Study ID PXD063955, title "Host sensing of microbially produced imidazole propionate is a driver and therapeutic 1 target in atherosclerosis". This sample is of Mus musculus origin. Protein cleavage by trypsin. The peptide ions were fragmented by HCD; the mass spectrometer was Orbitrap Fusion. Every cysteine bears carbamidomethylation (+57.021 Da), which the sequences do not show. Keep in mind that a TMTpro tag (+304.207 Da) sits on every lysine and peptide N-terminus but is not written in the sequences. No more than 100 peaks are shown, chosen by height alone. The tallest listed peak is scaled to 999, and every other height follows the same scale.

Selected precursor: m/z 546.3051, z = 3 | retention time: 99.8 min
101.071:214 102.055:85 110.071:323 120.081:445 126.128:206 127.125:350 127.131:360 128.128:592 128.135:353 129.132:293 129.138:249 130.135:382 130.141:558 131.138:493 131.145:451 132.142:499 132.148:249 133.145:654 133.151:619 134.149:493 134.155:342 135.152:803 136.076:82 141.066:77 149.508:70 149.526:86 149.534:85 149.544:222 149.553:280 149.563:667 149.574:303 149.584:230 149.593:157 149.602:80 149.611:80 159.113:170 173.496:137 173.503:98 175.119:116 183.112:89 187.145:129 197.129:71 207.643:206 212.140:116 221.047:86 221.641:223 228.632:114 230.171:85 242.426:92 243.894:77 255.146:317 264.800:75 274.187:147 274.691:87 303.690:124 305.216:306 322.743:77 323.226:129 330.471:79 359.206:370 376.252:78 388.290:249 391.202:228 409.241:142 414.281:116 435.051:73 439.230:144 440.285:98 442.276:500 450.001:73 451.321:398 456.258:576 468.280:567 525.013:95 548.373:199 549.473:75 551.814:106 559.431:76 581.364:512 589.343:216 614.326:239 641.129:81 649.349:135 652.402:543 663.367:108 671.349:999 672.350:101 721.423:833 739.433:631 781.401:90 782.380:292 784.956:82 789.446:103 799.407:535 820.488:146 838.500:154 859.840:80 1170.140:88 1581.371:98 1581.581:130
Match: YIASVQGSAPSPR
Confidence: 0.99
Modifications: only the fixed ones
Calculated monoisotopic mass: 1635.8905 Da
Precursor mass error: +1.8 ppm
Intensity explained: 65%
Bonds covered: 10 of 12
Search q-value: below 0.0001
Protein match: E3 SUMO-protein ligase RanBP2 (Ranbp2, Q9ERU9)
Organism: Mus musculus
Observed mass: 1635.893 Da
Residues the ladder does not order: S8-A9, S11-P12
Ions assigned: 671.349 = y7, 721.423 = b4-H2O, 135.152 = reporter ion, 133.145 = reporter ion, 739.433 = b4, 133.151 = reporter ion, 128.128 = reporter ion, 456.258 = y4, 468.280 = b1, 130.141 = reporter ion, 652.402 = b3, 799.407 = y8, 581.364 = b2, 132.142 = reporter ion, 131.138 = reporter ion, 134.149 = reporter ion, 131.145 = reporter ion, 130.135 = reporter ion, 359.206 = y3, 127.131 = reporter ion, 128.135 = reporter ion, 127.125 = reporter ion, 134.155 = reporter ion, 255.146 = y2-NH3, 305.216 = cleaved tag, 129.132 = reporter ion, 782.380 = y8-NH3, 129.138 = reporter ion, 132.148 = reporter ion, 614.326 = y6, 391.202 = y8-H2O 2+, 101.071 = imm. Q, 126.128 = reporter ion, 838.500 = b5, 820.488 = b5-H2O, 439.230 = y4-NH3, 175.119 = y1, 228.632 = y4 2+, 672.350 = y7 M+1, 440.285 = a1, 781.401 = y8-H2O, 136.076 = imm. Y